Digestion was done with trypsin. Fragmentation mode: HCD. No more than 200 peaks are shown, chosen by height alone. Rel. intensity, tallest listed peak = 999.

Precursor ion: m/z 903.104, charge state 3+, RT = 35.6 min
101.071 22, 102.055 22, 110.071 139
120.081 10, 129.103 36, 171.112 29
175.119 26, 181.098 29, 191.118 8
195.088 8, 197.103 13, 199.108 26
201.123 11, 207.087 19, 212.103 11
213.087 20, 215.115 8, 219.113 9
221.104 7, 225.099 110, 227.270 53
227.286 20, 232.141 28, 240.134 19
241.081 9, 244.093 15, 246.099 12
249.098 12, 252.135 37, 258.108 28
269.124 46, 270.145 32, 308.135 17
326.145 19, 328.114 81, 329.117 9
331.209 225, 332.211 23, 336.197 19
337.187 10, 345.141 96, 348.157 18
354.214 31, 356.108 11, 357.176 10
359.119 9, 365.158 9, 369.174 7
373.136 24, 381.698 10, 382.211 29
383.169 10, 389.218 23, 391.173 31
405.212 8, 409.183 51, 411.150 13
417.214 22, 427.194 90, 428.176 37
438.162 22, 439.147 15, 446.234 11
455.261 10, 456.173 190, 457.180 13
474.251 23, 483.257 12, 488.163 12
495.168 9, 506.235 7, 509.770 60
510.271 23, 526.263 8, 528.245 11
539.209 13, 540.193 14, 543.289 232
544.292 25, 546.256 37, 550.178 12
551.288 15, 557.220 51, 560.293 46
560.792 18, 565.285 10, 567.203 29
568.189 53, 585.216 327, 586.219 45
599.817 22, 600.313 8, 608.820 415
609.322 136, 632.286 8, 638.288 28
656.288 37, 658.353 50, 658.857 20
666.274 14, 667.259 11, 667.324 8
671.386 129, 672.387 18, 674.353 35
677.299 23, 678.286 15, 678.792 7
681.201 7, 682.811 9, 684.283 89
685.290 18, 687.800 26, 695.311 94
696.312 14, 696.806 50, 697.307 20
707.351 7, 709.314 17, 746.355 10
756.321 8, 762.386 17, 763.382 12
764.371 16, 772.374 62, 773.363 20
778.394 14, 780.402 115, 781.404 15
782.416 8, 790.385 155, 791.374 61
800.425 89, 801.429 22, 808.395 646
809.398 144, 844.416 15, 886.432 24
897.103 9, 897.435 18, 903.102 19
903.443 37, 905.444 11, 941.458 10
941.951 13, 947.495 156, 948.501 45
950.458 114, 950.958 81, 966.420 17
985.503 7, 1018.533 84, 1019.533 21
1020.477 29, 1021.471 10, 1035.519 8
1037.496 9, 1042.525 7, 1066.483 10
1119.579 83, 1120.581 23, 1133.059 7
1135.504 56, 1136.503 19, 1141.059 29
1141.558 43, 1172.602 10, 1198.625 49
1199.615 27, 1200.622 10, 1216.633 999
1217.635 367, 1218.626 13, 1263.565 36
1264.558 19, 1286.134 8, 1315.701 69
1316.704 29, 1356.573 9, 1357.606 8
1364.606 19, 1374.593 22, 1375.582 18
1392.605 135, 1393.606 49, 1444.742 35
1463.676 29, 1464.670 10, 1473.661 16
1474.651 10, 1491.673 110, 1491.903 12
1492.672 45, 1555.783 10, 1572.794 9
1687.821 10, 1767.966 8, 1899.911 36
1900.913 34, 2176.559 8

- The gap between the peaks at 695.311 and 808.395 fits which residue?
  The spacing comes out at 113.084. That corresponds to leucine or isoleucine (L/I), residue mass 113.084.

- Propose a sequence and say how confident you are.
  HSTTPNGIPDDQEVPTAFEKPDVGR
Match confidence: secure, 99%
Lower-ranked matches: none

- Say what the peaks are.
  175.119 y1, 232.141 y2, 331.209 y3, 446.234 y4, 543.289 y5, 671.386 y6, 336.197 y6^2+, 800.425 y7, 947.495 y8, 474.251 y8^2+, 1018.533 y9, 509.770 y9^2+, 1119.579 y10, 560.293 y10^2+, 1216.633 y11, 608.820 y11^2+, 1315.701 y12, 658.353 y12^2+, 1444.742 y13, 1572.794 y14, 1687.821 y15, 844.416 y15^2+, 1899.911 y17, 950.458 y17^2+, 1035.519 y19^2+, 1141.059 y21^2+, 225.099 b2, 326.145 b3, 427.194 b4, 638.288 b6, 695.311 b7, 348.157 b7^2+, 808.395 b8, 905.444 b9, 1020.477 b10, 1135.504 b11, 1263.565 b12, 632.286 b12^2+, 1392.605 b13, 696.806 b13^2+, 1491.673 b14, 215.115 y2-17, 526.263 y5-17, 551.288 y10-18^2+, 1198.625 y11-18, 599.817 y11-18^2+, 1555.783 y14-17, 778.394 y14-17^2+, 941.458 y17-18^2+, 941.951 y17-17^2+, 207.087 b2-18, 308.135 b3-18, 409.183 b4-18, 506.235 b5-18, 677.299 b7-18, 678.286 b7-17, 790.385 b8-18, 791.374 b8-17, 1374.593 b13-18, 687.800 b13-18^2+, 1473.661 b14-18, 197.103 a2, 780.402 a8, 1364.606 a13, 1463.676 a14, 897.103 p-18^3+, 897.435 p-17^3+, 903.102 p^3+, 171.112 int. GI, 181.098 int. TP-18, 191.118 int. AF-28, 199.108 int. TP, 212.103 int. PN, 213.087 int. PD, 219.113 int. AF, 244.093 int. DQ, 252.135 int. PTA-18, 258.108 int. QE, 269.124 int. PNG, 270.145 int. PTA, 328.114 int. PDD, 357.176 int. QEV, 359.119 int. DDQ, 369.174 int. PDVG, 373.136 int. DQE, 382.211 int. PNGI, 405.212 int. FEK, 417.214 int. PTAF, 456.173 int. PDDQ, 488.163 int. DDQE, 546.256 int. PTAFE, 585.216 int. PDDQE, 674.353 int. PTAFEK, 684.283 int. PDDQEV, 101.071 imm. Q, 102.055 imm. E, 110.071 imm. H, 120.081 imm. F, 329.117 int. PDD 13C, 332.211 y3 13C, 457.180 int. PDDQ 13C, 510.271 y9^2+ 13C, 544.292 y5 13C, 560.792 y10^2+ 13C, 586.219 int. PDDQE 13C, 600.313 y11-18^2+ 13C, 609.322 y11^2+ 13C, 658.857 y12^2+ 13C, 672.387 y6 13C, 685.290 int. PDDQEV 13C, 696.312 b7 13C, 697.307 b13^2+ 13C, 781.404 a8 13C, 801.429 y7 13C, 809.398 b8 13C, 903.443 p^3+ 13C, 948.501 y8 13C, 950.958 y17^2+ 13C, 1019.533 y9 13C, 1021.471 b10 13C, 1120.581 y10 13C, 1136.503 b11 13C, 1141.558 y21^2+ 13C, 1217.635 y11 13C, 1264.558 b12 13C, 1316.704 y12 13C, 1393.606 b13 13C, 1464.670 a14 13C, 1492.672 b14 13C, 1900.913 y17 13C

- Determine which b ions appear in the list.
  b2, b3, b4, b6, b7, b8, b9, b10, b11, b12, b13 and b14.

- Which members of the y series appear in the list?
  y1, y2, y3, y4, y5, y6, y7, y8, y9, y10, y11, y12, y13, y14, y15, y17, y19 and y21.

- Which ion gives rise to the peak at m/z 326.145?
  For m/z 326.145, the assignment is b3: the first 3 residues (HST), charge 1+.

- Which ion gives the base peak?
  m/z 1216.633 represents y11, namely the last 11 residues (PTAFEKPDVGR), charge 1+.